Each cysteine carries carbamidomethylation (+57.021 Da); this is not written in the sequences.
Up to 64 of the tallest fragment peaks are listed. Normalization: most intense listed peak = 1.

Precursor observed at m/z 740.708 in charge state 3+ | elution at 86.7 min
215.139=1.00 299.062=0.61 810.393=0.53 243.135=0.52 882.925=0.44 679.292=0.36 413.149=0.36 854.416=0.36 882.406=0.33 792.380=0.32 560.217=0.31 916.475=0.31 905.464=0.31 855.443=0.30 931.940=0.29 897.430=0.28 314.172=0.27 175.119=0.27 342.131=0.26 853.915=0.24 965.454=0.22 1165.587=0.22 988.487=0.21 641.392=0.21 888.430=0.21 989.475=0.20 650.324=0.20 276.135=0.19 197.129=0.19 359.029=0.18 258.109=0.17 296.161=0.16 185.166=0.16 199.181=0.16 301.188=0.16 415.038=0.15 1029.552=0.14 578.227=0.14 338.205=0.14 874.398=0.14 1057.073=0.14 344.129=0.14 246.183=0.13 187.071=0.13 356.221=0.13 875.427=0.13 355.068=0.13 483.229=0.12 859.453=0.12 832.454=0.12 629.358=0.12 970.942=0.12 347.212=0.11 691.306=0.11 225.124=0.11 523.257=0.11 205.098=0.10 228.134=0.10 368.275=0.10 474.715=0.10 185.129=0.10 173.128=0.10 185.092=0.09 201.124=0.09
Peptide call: ELALSSPEDLTQDFEELKR
Confidence: 0.90
Elemental formula: C96H154N24O36
Calculated mass: 2219.0958 Da
Cleavages seen: 7 of 18
Measured neutral mass: 2219.102 Da
Residues the ladder does not order: E1-L2, P7-L10, T11-K18
Marked peaks:
215.139=1.00 [a2] 299.062=0.61 [unknown] 810.393=0.53 [y13²⁺] 243.135=0.52 [b2] 882.925=0.44 [unknown] 679.292=0.36 [unknown] 413.149=0.36 [unknown] 854.416=0.36 [y14²⁺ 13C] 882.406=0.33 [unknown] 792.380=0.32 [unknown] 560.217=0.31 [unknown] 916.475=0.31 [unknown] 905.464=0.31 [unknown] 855.443=0.30 [unknown] 931.940=0.29 [unknown] 897.430=0.28 [y15²⁺] 314.172=0.27 [b3] 175.119=0.27 [y1] 342.131=0.26 [internal PED] 853.915=0.24 [y14²⁺] 965.454=0.22 [unknown] 1165.587=0.22 [y9] 988.487=0.21 [unknown] 641.392=0.21 [unknown] 888.430=0.21 [y15-H2O²⁺] 989.475=0.20 [unknown] 650.324=0.20 [unknown] 276.135=0.19 [unknown] 197.129=0.19 [unknown] 359.029=0.18 [unknown] 258.109=0.17 [unknown] 296.161=0.16 [b3-H2O] 185.166=0.16 [unknown] 199.181=0.16 [unknown] 301.188=0.16 [unknown] 415.038=0.15 [unknown] 1029.552=0.14 [unknown] 578.227=0.14 [unknown] 338.205=0.14 [unknown] 874.398=0.14 [unknown] 1057.073=0.14 [unknown] 344.129=0.14 [unknown] 246.183=0.13 [unknown] 187.071=0.13 [unknown] 356.221=0.13 [unknown] 875.427=0.13 [unknown] 355.068=0.13 [unknown] 483.229=0.12 [unknown] 859.453=0.12 [unknown] 832.454=0.12 [unknown] 629.358=0.12 [unknown] 970.942=0.12 [unknown] 347.212=0.11 [unknown] 691.306=0.11 [unknown] 225.124=0.11 [b2-H2O] 523.257=0.11 [unknown] 205.098=0.10 [unknown] 228.134=0.10 [unknown] 368.275=0.10 [unknown] 474.715=0.10 [unknown] 185.129=0.10 [unknown] 173.128=0.10 [unknown] 185.092=0.09 [unknown] 201.124=0.09 [unknown]

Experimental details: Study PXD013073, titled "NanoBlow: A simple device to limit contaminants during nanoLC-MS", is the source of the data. The sample under study is from Mus musculus. Conditions of this sample: material: brain tryptic digest; dose: 100 ng peptide injected. The peptides result from digestion with trypsin. The peptide ions were fragmented by HCD; the mass spectrometer was Q Exactive.